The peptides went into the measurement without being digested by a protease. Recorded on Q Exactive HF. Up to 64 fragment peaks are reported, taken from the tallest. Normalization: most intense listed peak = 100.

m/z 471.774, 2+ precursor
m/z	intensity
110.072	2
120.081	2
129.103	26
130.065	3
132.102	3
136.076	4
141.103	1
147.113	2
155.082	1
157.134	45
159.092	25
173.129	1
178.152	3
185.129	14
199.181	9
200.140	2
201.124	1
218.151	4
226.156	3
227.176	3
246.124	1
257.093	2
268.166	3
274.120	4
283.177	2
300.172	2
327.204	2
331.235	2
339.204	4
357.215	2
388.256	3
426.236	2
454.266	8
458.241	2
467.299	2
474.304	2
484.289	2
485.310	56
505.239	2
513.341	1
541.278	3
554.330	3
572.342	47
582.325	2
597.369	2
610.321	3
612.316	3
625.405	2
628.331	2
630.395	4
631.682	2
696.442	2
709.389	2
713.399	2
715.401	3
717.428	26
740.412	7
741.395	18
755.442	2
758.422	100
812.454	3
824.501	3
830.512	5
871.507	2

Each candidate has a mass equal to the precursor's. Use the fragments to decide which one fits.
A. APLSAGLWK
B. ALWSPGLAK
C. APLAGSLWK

Choice B, ALWSPGLAK. A count of matched b and y ions gives 2 for A, 11 for B and 2 for C.

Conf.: secure
Labelled peaks: {"y1": 147.113, "y2": 218.151, "y3": 331.235, "y4": 388.256, "y5": 485.310, "y6": 572.342, "y7": 758.422, "y8": 871.507, "b2": 185.129, "b4": 458.241, "b6": 612.316, "y1-H2O": 129.103, "y2-H2O": 200.140, "y2-NH3": 201.124, "y6-H2O": 554.330, "y7-H2O": 740.412, "y7-NH3": 741.395, "a2": 157.134, "internal-PG": 155.082, "internal-WS-CO": 246.124, "internal-PGL": 268.166, "internal-WS": 274.120, "internal-LW": 300.172, "internal-PGLA": 339.204, "imm. W": 159.092}